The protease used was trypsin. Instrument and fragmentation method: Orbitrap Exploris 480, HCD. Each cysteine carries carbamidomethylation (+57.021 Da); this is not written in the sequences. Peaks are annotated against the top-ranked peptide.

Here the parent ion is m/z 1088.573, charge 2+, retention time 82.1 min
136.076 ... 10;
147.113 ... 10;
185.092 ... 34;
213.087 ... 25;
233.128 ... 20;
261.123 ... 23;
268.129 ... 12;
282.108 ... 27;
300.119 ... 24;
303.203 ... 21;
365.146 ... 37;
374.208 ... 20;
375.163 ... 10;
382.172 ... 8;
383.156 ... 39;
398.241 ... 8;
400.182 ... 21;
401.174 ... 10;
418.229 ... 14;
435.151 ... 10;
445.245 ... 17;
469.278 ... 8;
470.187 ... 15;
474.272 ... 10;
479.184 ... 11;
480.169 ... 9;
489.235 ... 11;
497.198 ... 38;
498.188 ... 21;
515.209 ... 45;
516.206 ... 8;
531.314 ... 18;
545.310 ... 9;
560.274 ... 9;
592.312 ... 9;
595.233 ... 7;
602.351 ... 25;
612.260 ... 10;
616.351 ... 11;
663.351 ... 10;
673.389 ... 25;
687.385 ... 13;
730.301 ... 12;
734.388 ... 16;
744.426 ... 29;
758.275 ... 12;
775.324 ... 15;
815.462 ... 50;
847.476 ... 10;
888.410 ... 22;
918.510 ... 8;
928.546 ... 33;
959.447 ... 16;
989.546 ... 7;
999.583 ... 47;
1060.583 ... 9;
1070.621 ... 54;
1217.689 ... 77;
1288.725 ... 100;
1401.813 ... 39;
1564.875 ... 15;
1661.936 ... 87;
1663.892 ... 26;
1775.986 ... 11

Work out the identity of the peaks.
147.113 y1; 303.203 y3; 418.229 y4; 531.314 y5; 602.351 y6; 673.389 y7; 744.426 y8; 815.462 y9; 928.546 y10; 999.583 y11; 1070.621 y12; 1217.689 y13; 1288.725 y14; 1401.813 y15; 1564.875 y16; 1661.936 y17; 213.087 b2; 300.119 b3; 515.209 b5; 612.260 b6; 775.324 b7; 888.410 b8; 959.447 b9; 282.108 b3-H2O; 383.156 b4-H2O; 497.198 b5-H2O; 498.188 b5-NH3; 595.233 b6-NH3; 185.092 a2; 233.128 int(PY-CO); 261.123 int(PY); 374.208 int(PYL); 375.163 int(NPY); 400.182 int(PSTN); 445.245 int(PYLA); 592.312 int(PYLAF); 663.351 int(PYLAFA); 136.076 immonium Y

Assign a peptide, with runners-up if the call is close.
DPSTNPYLAFAAIAAAALDGVK
Probability: 99%

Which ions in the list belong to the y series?
y1, y3, y4, y5, y6, y7, y8, y9, y10, y11, y12, y13, y14, y15, y16 and y17.

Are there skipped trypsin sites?
No.

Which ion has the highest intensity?
m/z 1288.725 is identified as y14, representing the last 14 residues (AFAAIAAAALDGVK), charge 1+.

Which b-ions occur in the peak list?
b2, b3, b5, b6, b7, b8 and b9.